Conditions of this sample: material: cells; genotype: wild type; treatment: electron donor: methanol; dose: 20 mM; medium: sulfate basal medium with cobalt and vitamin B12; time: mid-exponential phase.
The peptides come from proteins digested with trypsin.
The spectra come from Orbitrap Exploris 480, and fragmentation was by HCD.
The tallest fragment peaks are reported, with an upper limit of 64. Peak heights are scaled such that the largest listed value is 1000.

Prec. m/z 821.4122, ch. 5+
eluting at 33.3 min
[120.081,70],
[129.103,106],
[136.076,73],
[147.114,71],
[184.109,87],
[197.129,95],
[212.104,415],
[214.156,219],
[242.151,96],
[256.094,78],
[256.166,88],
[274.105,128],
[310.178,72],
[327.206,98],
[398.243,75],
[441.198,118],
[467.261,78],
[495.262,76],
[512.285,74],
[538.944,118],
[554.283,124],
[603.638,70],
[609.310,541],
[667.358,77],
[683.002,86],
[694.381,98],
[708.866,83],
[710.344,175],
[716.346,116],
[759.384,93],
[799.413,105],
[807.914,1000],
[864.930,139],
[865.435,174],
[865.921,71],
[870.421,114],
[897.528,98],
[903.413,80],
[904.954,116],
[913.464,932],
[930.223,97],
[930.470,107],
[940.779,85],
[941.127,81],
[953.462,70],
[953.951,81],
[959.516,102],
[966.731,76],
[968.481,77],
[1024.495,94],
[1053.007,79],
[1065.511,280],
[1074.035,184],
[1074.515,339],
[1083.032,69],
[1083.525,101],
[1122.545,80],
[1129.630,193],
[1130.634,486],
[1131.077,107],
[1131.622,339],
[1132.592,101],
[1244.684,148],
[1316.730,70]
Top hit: QITDLLDAAGMKYHVYDETIPNPTDENVHKGVEVYK
Est. probability: 0.90
Close rivals: -
Formula: C182H280N46O60S
Theoretical neutral mass: 4101.9994 Da
Intensity explained: 53%
Cleavages seen: 11 of 35
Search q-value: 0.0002
From protein: L-threonine dehydrogenase (C3Y92_00550, A0A4P6HFU0)
Residues: 54-89
Residues whose order the peaks leave open: Q1-I2, T3-D7, A8-T19, D25-K30, G31-V34
Peak identities: y1-H2O at 129.103; immonium Y at 136.076; y1 at 147.114; int PN-CO at 184.109; int PN at 212.104; a2 at 214.156; b2 at 242.151; y2 at 310.178; b4-NH3 at 441.198; y14+++ at 538.944; b5-NH3 at 554.283; y16+++ at 609.310; y6 at 694.381; y12++ at 708.866; y13++ at 759.384; b7 at 799.413; y14++ at 807.914; y15++ at 864.930; y15++ 13C at 865.435; y16-NH3++ at 904.954; y16++ at 913.464; b19-NH3++ at 1074.515; b19++ at 1083.032; b19++ 13C at 1083.525